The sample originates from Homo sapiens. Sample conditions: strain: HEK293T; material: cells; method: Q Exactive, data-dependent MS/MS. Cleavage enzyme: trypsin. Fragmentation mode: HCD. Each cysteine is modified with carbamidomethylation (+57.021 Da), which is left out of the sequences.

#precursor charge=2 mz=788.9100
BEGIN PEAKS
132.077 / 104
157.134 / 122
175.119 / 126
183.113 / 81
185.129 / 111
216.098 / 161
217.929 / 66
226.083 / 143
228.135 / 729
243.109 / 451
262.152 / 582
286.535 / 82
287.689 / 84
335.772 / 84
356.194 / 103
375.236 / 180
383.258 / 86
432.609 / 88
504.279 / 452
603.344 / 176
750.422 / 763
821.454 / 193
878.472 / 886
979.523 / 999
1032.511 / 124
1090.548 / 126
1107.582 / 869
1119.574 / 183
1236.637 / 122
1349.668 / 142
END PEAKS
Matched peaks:
y1 +R 175.12
y2 +S 262.15
y3 +I 375.24
y4 +E 504.28
y5 +V 603.34
y6 +F 750.42
y7 +A 821.45
y8 +G 878.47
y9 +T 979.52
y10 +Q 1107.58
b2 +[Carbamyl]-AI 228.14
y10-NH3 1090.55
internal-NQ 243.11
internal-INQ 356.19
ID: [Carbamyl]-AINQQTGAFVEISR (confidence 0.99)
Elemental formula: C67H109N21O23 | Theoretical neutral mass: 1575.8005 Da | Error: +3.1 ppm | Matched intensity: 79% | Bonds covered: 11 of 13 | Source protein: Far upstream element-binding protein 2 (KHSRP, Q92945) | Residues: 449-462 | Protein's organism: Homo sapiens | Order taken from the database: A1-I2, N3-Q4